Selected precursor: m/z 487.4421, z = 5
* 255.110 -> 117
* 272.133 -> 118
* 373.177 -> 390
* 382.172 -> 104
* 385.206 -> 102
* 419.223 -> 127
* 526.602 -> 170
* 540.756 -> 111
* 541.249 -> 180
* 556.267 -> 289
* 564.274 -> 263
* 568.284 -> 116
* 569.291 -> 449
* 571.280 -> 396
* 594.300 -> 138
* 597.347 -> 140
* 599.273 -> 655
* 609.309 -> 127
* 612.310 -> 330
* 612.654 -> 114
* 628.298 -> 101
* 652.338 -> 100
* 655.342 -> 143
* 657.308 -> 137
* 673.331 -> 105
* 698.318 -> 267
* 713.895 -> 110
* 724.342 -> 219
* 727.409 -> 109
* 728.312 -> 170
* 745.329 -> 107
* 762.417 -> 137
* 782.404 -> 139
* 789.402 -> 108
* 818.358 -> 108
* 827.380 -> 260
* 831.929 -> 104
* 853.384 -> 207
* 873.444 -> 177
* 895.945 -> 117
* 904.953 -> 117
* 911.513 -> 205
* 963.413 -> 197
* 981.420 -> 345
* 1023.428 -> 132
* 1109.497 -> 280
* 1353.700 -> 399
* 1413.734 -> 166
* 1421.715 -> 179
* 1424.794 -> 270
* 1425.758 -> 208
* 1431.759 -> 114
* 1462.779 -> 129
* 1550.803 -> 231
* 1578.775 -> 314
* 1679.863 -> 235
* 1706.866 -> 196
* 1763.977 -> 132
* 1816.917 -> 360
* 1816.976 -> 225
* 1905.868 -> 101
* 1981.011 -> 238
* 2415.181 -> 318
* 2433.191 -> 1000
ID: DRTPEEKDRILVQEDRAPEH
Chance of being right: 99%
Competing matches: -
Modified residues: none | Formula: C101H165N33O37 | Monoisotopic mass: 2432.2044 Da | Error: -12.4 ppm | Matched intensity: 54% | Backbone bonds with an ion: 15 of 19 | Measured neutral mass: 2432.174 Da | Stretches of unproven order: D1-R2, P18-H20
Peaks accounted for: 2433.191 precursor, 599.273 b(5), 569.291 y(14)³⁺, 1353.700 b(11), 571.280 a(5), 373.177 b(3), 1816.917 y(15)-H2O, 981.420 y(8), 612.310 y(15)³⁺, 1109.497 b(9)-H2O, 564.274 b(9)²⁺, 1981.011 b(16), 724.342 y(6), 853.384 y(7), 963.413 y(8)-H2O, 526.602 y(13)³⁺, 728.312 b(6), 655.342 y(16)³⁺, 782.404 b(13)-NH3²⁺, 1462.779 y(12), 609.309 y(5), 272.133 b(2), 255.110 b(2)-NH3, 612.654 y(15)³⁺ iso1, 540.756 y(9)²⁺, 789.402 y(13)²⁺, 382.172 y(3)

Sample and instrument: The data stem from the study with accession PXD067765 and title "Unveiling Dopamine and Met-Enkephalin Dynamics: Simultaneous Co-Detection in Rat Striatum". The sample comes from Rattus norvegicus. Digestion protocol: none (no protease). The measurements were made on timsTOF Pro 2.